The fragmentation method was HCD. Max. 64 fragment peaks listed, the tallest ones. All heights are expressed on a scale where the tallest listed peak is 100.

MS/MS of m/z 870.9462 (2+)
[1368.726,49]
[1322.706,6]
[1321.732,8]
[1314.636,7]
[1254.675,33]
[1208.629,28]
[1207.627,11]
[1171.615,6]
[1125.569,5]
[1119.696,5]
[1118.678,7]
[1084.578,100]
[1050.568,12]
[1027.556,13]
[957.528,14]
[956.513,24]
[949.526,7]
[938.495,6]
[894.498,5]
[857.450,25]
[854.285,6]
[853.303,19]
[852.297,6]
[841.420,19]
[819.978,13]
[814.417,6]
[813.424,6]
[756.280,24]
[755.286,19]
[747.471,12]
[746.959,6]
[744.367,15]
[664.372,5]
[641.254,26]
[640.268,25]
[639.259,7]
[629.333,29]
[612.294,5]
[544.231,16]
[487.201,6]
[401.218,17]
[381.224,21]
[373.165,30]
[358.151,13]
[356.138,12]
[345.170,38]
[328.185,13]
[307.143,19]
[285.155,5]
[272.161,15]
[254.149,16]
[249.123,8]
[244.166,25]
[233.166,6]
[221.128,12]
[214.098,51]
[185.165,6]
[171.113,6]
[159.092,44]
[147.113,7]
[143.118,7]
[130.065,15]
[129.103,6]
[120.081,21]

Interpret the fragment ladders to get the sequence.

In neutral form, the 2+ precursor at m/z 870.9462 has a mass of 1739.878 Da.

y ions, from the C-terminus, starting at water plus a proton (19.018):
y1 147.113: +128.095 = K
y2 244.166: +97.053 = P
y3 381.224: +137.058 = H
y5 629.333: +248.109 = a gap (could be F + T, in either order)
y6 744.367: +115.034 = D
y7 857.450: +113.083 = L/I
y8 956.513: +99.063 = V
y9 1027.556: +71.043 = A
y10 1084.578: +57.022 = G
y12 1254.675: +170.097 = a gap (could be A + V, or G + L/I, in either order)
y13 1368.726: +114.051 = N
The last y ion falls 372.16 short of MH+, which corresponds to a mass that would fit W + W

The b series is read from the N-terminus and starts from a proton (1.007):
b2 373.165: +372.158 = a mass that would fit W + W
b4 544.231: +171.066 = a gap (could be G + N, in either order)

b 544.231 plus y 1254.675 differs from the neutral mass plus two protons by 57.01 = G
b 544.231 plus y 1084.578 differs from the neutral mass plus two protons by 113.08 = L/I

That gives [gap 372.158]NGLGAVLD[gap 248.109]HPK; these steps do not settle the rest. L is written for L/I.

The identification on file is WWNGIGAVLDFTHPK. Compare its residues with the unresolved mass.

Gap 372.158 -> WW (372.159)
Gap 248.109 -> FT (248.116)
The peptide's calculated mass is 1739.878 Da.

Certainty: 99%
Marked peaks:
imm(F)	120.08
y(1)-H2O+	129.10
int. GI-CO	143.12
y(1)+	147.11
imm(W)	159.09
int. GI	171.11
int. FT-CO	221.13
y(2)+	244.17
int. FT	249.12
int. NGI	285.16
int. VLD	328.19
a(2)+	345.17
int. WNG	358.15
b(2)+	373.17
y(3)+	381.22
b(4)+	544.23
y(5)+	629.33
y(6)+	744.37
y(7)+	857.45
y(8)+	956.51
y(9)+	1027.56
y(10)+	1084.58
y(12)+	1254.68
y(13)+	1368.73